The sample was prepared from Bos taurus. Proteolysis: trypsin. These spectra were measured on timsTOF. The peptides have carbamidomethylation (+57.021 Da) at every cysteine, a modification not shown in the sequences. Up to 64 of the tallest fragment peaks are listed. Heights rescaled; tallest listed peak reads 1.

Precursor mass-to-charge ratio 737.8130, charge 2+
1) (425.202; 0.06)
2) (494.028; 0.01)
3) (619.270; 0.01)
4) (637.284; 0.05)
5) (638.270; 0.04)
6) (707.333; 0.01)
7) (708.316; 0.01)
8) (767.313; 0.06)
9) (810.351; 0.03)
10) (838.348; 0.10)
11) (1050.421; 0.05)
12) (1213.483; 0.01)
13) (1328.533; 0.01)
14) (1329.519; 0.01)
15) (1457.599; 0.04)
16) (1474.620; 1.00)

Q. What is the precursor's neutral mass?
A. By the relation M = (m/z − 1.00728) × 2, M is 1473.611 Da.

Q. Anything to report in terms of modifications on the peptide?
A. No reportable modification.

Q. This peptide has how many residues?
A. It contains 12 residues.

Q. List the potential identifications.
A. {"RYTCGEAPDYDK": "99%"}

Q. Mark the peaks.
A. y3 (425.202); y5-18 (619.270); y5 (637.284); b5 (638.270); y6 (708.316); b6 (767.313); a7 (810.351); b7 (838.348); b9 (1050.421); b10 (1213.483); p (1474.620)

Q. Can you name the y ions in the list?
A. y3, y5 and y6.

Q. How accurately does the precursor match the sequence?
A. m/z calculated: 737.8170. Resulting error: -5.4 ppm.

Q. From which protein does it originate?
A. Glutathione S-transferase (GSTM3, Q2KIV8), residues 36 to 47.

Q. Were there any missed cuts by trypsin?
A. 1: after R1.